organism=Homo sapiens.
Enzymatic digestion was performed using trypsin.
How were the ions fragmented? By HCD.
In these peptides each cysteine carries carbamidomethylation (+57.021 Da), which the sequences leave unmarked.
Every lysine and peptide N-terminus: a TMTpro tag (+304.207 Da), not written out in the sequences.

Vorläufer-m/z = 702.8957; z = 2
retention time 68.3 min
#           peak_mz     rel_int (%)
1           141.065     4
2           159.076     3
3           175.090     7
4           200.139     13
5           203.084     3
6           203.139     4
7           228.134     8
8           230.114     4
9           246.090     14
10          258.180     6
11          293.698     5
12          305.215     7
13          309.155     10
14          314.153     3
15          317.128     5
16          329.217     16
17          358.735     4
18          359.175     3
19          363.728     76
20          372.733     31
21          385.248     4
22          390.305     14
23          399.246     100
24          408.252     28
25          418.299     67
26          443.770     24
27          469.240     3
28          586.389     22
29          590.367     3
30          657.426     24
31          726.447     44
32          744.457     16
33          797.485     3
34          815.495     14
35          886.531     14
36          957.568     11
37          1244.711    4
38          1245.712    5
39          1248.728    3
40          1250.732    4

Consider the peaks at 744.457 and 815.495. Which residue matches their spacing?
The gap equals 71.038 and corresponds to alanine (A), which has a residue mass of 71.037.

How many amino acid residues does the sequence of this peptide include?
12 residues.

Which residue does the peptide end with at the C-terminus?
Alanine, i.e. A.

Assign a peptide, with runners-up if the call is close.
IPAASAAAMNLA, high

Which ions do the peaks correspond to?
y2 203.139, internal AAS 230.114, intact tag 305.215, internal AMN 317.128, internal MNL 359.175, a1 390.305, b1 418.299, internal PAASAA 469.240, b3 586.389, b4 657.426, b5-H2O 726.447, b5 744.457, b6-H2O 797.485, b6 815.495, b7 886.531, b8 957.568

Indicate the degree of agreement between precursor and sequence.
Computed m/z 702.8956, giving +0.1 ppm error.